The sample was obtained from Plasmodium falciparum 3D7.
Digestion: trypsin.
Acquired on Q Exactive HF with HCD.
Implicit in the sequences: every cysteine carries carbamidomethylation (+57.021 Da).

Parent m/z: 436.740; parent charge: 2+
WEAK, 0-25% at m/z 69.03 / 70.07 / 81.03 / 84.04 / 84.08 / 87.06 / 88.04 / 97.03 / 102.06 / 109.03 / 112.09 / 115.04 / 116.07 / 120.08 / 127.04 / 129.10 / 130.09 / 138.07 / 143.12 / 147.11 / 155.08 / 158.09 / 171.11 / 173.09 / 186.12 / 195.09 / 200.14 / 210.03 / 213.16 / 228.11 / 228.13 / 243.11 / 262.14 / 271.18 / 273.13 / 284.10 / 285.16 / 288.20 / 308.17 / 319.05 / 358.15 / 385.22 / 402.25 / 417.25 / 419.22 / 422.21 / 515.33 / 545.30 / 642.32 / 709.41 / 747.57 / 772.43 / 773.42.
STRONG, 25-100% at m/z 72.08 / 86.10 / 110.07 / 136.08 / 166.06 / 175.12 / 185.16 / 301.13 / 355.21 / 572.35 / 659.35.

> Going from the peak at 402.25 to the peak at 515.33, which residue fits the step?
The observed gap, 113.08, agrees with the residue mass of leucine or isoleucine (L/I), 113.08.

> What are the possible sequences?
YHGINIR [very strong, 99%]

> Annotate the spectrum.
mz,ion
175.12,y1 +R
288.20,y2 +I
402.25,y3 +N
515.33,y4 +I
572.35,y5 +G
709.41,y6 +H
355.21,y6++
301.13,b2 +YH
358.15,b3 +G
158.09,y1-NH3
271.18,y2-NH3
385.22,y3-NH3
273.13,a2
143.12,int GI-CO
171.11,int GI
195.09,int HG
200.14,int IN-CO
228.13,int IN
285.16,int GIN
308.17,int HGI
422.21,int HGIN
86.10,imm. L/I
87.06,imm. N
110.07,imm. H
112.09,imm. R-NH3
136.08,imm. Y

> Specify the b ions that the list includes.
b2 and b3.

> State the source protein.
T-complex protein 1 subunit delta (PF3D7_1357800, C0H5I7), residues 480 to 486.

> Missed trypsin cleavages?
Missed cleavages: none.

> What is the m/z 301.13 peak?
The signal at m/z 301.13 corresponds to b2, namely the first 2 residues (YH), charge 1+.